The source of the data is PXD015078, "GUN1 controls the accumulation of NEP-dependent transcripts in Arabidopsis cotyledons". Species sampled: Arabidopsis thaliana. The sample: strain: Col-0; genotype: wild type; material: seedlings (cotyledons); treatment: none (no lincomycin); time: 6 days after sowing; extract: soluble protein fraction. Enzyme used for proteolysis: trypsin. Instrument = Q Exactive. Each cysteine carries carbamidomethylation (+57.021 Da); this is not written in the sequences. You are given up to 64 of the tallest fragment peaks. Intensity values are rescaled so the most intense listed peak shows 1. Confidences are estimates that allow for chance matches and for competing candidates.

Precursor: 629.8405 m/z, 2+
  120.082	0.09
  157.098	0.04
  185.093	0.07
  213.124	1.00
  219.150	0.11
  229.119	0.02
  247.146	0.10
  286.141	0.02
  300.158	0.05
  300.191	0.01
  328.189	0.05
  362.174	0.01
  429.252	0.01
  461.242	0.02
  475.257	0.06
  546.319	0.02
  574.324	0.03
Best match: FVIDVANSLSPP, fairly confident
Modifications: none; Formula: C58H91N13O18; Calculated monoisotopic mass: 1257.6605 Da; Error: +4.7 ppm; Intensity explained: 96%; Backbone bonds with an ion: 5 of 11; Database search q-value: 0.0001; Neutral mass: 1257.666 Da; Order not shown by the fragments: F1-V2, I3-D4, A6-L9
What each peak is: [(120.082, "immonium F"), (157.098, "int(SP-CO)"), (185.093, "int(SP)"), (213.124, "y2"), (219.150, "a2"), (229.119, "int(ID)"), (247.146, "b2"), (286.141, "int(DVA)"), (300.158, "y3"), (328.189, "int(VID)"), (475.257, "b4"), (574.324, "b5")]